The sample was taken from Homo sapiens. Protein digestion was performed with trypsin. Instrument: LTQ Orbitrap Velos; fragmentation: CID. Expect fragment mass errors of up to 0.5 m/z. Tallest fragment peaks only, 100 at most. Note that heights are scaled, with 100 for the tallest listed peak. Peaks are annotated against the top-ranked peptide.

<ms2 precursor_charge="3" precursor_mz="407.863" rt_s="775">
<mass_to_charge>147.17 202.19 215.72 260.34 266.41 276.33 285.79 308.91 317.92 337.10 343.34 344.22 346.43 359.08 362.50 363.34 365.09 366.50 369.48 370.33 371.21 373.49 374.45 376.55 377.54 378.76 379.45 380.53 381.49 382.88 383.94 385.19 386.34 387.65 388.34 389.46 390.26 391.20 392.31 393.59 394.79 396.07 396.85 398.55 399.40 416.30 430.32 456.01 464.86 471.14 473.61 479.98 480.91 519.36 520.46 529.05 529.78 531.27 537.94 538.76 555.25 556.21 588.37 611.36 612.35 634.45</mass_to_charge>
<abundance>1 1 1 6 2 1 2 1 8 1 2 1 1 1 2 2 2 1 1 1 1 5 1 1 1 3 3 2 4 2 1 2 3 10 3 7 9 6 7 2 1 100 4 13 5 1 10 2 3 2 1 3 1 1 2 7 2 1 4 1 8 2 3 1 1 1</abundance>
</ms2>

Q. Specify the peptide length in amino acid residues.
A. It contains 11 residues.

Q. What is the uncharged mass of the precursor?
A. 1220.567 Da, from (m/z − 1.00728) × 3.

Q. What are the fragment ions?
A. 266.41: y5 2+; 317.92: b5 2+; 386.34: b3-H2O; 387.65: b7-H2O 2+; 430.32: y4; 537.94: y10 2+; 588.37: y6

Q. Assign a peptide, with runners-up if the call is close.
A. FKQDDGTGPEK (firm)

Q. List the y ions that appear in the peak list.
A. y4, y5, y6 and y10.